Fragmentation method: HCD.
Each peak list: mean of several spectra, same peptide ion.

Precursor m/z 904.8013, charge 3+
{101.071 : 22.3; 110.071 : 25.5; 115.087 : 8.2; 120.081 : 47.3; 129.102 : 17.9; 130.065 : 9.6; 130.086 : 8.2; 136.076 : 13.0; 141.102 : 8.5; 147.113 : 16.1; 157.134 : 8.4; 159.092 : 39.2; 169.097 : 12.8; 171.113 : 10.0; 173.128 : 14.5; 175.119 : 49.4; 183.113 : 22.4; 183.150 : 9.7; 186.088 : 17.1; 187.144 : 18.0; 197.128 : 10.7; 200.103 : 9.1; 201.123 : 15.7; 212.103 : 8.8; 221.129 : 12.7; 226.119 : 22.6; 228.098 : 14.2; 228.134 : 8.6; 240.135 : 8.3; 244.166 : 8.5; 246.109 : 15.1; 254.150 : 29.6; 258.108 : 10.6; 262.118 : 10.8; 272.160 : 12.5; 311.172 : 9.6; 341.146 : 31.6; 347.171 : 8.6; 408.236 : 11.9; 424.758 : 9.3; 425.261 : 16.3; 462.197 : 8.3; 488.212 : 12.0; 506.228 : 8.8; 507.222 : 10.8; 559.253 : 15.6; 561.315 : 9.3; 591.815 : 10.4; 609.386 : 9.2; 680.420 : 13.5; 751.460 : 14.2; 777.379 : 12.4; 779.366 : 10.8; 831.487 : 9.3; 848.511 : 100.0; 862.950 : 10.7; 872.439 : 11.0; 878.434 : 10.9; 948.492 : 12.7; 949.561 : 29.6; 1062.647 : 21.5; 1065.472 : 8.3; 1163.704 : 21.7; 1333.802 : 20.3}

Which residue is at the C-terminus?
Arginine, symbol R.

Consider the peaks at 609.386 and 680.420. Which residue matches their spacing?
The distance between the peaks is 71.034, which fits the residue mass of alanine (A), 71.037.

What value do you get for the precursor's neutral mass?
2711.382 Da, calculated as (m/z − 1.00728) × 3.

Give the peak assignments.
y1 +R (175.119); y3 +HI (425.261); y5 +AI (609.386); y6 +A (680.420); y7 +A (751.460); y8 +P (848.511); y8++ (424.758); y9 +T (949.561); y10 +L (1062.647); y11 +T (1163.704); y13 +GL (1333.802); b3 +SGT (246.109); b5 +FN (507.222); b10 (1065.472); y3-NH3 (408.236); y8-NH3 (831.487); b3-H2O (228.098); internal-PA-CO (141.102); internal-PA (169.097); internal-GL (171.113); internal-QG (186.088); internal-NP (212.103); internal-PQ (226.119); internal-PAA (240.135); internal-GLT-H2O (254.150); internal-FN (262.118); internal-GLT (272.160); internal-PAAA (311.172); internal-PQD (341.146); internal-QDFA (462.197); internal-PQDF (488.212); internal-PQDFA (559.253); internal-PAAAIH (561.315); imm Q (101.071); imm H (110.071); imm F (120.081); imm W (159.092)

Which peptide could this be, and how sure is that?
SGTFNPQDFAWQGLTLTPAAAIHIR
Match probability: 0.99

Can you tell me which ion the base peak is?
The ion y8 accounts for m/z 848.511: the last 8 residues (PAAAIHIR), charge 1+.